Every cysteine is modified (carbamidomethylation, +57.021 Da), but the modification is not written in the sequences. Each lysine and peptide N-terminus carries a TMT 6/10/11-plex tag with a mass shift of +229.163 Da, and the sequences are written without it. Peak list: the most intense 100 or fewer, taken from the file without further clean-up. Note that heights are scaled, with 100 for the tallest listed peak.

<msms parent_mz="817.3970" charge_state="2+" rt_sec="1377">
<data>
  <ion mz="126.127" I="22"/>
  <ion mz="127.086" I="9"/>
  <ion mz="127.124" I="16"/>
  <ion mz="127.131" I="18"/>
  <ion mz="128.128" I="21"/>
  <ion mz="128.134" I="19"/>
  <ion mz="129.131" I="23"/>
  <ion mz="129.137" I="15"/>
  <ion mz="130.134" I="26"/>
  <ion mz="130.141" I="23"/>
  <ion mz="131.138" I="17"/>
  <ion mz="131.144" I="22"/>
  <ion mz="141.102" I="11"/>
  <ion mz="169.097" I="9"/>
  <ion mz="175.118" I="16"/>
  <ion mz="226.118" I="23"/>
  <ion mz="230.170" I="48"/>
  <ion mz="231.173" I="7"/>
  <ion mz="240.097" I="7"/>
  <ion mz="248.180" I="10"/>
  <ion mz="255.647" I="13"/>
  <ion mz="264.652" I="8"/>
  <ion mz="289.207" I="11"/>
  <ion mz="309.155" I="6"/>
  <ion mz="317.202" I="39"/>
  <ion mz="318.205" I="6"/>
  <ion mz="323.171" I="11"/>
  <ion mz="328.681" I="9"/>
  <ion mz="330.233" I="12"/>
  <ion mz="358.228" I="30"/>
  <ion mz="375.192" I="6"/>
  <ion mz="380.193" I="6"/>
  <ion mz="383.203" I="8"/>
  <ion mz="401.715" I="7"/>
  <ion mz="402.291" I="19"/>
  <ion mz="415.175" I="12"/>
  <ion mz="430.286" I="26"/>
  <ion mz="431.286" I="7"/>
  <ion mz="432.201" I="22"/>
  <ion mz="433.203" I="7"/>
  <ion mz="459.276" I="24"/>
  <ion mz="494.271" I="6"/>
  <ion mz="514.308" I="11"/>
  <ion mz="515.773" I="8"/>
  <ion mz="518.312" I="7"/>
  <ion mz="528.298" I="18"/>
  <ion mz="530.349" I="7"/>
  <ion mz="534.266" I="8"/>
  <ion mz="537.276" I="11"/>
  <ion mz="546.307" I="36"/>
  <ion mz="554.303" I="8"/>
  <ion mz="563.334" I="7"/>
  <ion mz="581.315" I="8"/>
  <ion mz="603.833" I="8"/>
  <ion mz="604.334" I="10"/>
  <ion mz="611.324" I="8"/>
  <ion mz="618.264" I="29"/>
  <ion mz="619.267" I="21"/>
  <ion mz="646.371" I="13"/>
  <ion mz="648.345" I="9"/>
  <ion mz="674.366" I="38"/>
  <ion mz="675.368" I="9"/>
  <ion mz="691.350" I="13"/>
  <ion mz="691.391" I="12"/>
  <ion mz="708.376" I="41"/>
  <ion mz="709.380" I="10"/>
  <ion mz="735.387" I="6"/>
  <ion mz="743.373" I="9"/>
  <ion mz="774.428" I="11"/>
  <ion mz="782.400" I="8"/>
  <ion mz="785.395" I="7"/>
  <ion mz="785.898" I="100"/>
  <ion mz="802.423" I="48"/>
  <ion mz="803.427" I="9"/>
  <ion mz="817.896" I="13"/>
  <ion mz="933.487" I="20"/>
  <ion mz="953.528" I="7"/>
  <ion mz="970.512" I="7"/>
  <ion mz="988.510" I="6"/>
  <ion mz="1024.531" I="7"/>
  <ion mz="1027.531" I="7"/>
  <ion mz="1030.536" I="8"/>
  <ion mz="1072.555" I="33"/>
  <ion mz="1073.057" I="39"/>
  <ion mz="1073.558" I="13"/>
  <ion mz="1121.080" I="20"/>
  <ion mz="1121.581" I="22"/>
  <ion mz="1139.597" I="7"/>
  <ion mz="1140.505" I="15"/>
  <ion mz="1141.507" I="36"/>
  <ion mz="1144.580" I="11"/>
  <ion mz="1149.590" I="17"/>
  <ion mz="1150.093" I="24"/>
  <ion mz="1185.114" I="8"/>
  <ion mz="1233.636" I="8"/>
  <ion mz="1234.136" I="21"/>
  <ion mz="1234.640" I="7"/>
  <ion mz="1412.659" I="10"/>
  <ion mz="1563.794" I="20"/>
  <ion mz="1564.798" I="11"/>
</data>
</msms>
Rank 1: SIPM(ox)QVDGEPCR (high)
Modified residues: oxidation on M4
Molecular formula: C64[13C]4H113N18[15N]O23S2
Bond coverage: 7 of 11
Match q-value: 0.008
Annotation: 230.170 intact tag; 802.423 b(5); 317.202 b(1); 674.366 b(4); 618.264 y(5); 130.134 reporter; 430.286 b(2); 129.131 reporter; 130.141 reporter; 126.127 reporter; 432.201 y(3); 131.144 reporter; 619.267 y(5) 13C; 128.128 reporter; 128.134 reporter; 402.291 a(2); 127.131 reporter; 131.138 reporter; 175.118 y(1); 127.124 reporter; 1140.505 y(10)-CH4SO; 129.137 reporter; 415.175 y(3)-NH3; 289.207 a(1); 675.368 b(4) 13C; 803.427 b(5) 13C; 431.286 b(2) 13C; 433.203 y(3) 13C; 231.173 intact tag 13C; 785.395 prec-CH4SO^2; 318.205 b(1) 13C

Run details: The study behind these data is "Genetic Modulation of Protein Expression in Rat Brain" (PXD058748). Material from Rattus norvegicus was analysed. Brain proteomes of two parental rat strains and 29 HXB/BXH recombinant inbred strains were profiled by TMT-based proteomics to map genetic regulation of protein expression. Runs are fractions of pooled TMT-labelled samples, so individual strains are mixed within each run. Conditions of this sample: material: whole brain. enzyme=trypsin. Instrument and fragmentation method: Orbitrap Fusion, HCD.